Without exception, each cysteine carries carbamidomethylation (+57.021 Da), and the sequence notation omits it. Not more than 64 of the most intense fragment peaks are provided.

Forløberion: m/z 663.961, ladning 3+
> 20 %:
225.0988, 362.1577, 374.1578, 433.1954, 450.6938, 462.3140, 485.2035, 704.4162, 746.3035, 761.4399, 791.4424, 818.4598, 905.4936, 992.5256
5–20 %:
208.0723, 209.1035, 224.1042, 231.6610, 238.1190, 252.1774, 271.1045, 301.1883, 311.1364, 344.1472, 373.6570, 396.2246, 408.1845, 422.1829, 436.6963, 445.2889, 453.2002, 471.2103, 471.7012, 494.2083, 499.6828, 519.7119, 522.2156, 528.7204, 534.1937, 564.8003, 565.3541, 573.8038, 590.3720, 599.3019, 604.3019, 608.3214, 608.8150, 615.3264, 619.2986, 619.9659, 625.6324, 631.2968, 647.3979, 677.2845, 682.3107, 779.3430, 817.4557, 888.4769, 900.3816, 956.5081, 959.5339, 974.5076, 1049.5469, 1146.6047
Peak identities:
252.1774 y2
462.3140 y4
231.6610 y4 2+
590.3720 y5
647.3979 y6
704.4162 y7
761.4399 y8
818.4598 y9
905.4936 y10
992.5256 y11
1049.5469 y12
1146.6047 y13
573.8038 y13 2+
779.3430 y16 2+
225.0988 b2
362.1577 b3
433.1954 b4
677.2845 b6
499.6828 b9 2+
445.2889 y4-NH3
974.5076 y11-H2O
564.8003 y13-H2O 2+
344.1472 b3-H2O
746.3035 b7-H3PO4
373.6570 b7-H3PO4 2+
422.1829 b8-H3PO4 2+
900.3816 b9-H3PO4
450.6938 b9-H3PO4 2+
494.2083 b10-H3PO4 2+
534.1937 b10-H2O 2+
209.1035 HA internal
396.2246 GQPL internal
Proposed peptide: SHHAPM[+15.9949]S[+79.9663]PGSSGGGGQPLAR[+6.0201] - confident, 99%
Modifications: oxidation on M6, phosphorylation on S7 and a heavy SILAC label on R20 | Molecular formula: C71[13C]6H123N28O30PS | Explained intensity: 74% | Bond coverage: 15 of 19 | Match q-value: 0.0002 | From protein: AT-rich interactive domain-containing protein 1A (ARID1A, O14497) | Organism: Homo sapiens | Order taken from the database: S1-H2, P5-M6, P17-L18, A19-R20

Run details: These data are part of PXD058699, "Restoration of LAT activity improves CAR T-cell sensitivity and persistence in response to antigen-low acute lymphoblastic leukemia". The sample was obtained from Homo sapiens. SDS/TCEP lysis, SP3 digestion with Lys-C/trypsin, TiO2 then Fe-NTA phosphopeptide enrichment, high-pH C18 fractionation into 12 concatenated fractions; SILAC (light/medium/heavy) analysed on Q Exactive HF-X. Conditions of this sample: strain: Jurkat (CD22BBz CAR clone) co-incubated with NALM6; material: cells; time: 15 min co-incubation; extract: phosphopeptides (TiO2 and Fe-NTA enrichment); fraction: high pH fraction 11. The sample was digested using trypsin. Note that the data were acquired on Q Exactive HF-X with HCD fragmentation.